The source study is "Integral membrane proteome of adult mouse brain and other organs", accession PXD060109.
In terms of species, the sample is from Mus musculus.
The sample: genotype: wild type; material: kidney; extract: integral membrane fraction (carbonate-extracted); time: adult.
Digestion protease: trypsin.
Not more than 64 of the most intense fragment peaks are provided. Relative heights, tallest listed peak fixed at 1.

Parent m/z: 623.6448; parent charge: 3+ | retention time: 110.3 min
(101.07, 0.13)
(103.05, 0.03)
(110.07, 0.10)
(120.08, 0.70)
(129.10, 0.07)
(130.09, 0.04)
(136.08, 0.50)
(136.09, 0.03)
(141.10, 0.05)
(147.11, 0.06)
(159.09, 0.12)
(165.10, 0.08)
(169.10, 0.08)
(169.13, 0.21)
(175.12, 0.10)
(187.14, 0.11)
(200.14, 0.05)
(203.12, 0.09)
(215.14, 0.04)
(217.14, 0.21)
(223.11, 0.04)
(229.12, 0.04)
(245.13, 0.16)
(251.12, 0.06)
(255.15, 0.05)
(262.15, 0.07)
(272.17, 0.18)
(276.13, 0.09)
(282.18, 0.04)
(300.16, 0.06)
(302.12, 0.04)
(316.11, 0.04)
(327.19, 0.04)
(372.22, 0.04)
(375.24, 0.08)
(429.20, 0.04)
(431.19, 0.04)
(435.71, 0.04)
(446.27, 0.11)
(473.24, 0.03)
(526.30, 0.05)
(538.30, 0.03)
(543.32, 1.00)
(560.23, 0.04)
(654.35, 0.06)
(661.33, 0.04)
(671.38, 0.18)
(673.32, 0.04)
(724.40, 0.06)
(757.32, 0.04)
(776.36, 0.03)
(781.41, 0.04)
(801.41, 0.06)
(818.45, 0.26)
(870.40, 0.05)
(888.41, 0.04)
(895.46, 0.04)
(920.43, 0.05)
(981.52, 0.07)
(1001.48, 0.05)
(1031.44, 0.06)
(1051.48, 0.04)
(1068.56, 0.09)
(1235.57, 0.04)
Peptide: LMIDAEQSYFQPAISR (99%)
Mods: none
Chemical formula: C83H129N21O26S
Precursor mass error: -0.7 ppm
Explained intensity: 71%
Backbone bonds with an ion: 12 of 15
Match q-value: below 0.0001
Source protein: Proline dehydrogenase 1, mitochondrial (Prodh, Q9WU79)
Protein's organism: Mus musculus
Peak assignments:
ion	m/z
y_1	175.12
y_2	262.15
y_3	375.24
y_4	446.27
y_5	543.32
y_5^2	272.17
y_6	671.38
y_7	818.45
y_8	981.52
y_9	1068.56
b_2	245.13
b_4	473.24
b_6	673.32
b_8	888.41
b_9	1051.48
y_5-17	526.30
y_6-17	654.35
y_6-18^2	327.19
b_8-18	870.40
a_2	217.14
PA-28 internal	141.10
PA internal	169.10
ID internal	229.12
FQ internal	276.13
PAI internal	282.18
IDA internal	300.16
DAE internal	316.11
IDAE internal	429.20
MIDA internal	431.19
Imm-Q	101.07
Imm-F	120.08
Imm-Y	136.08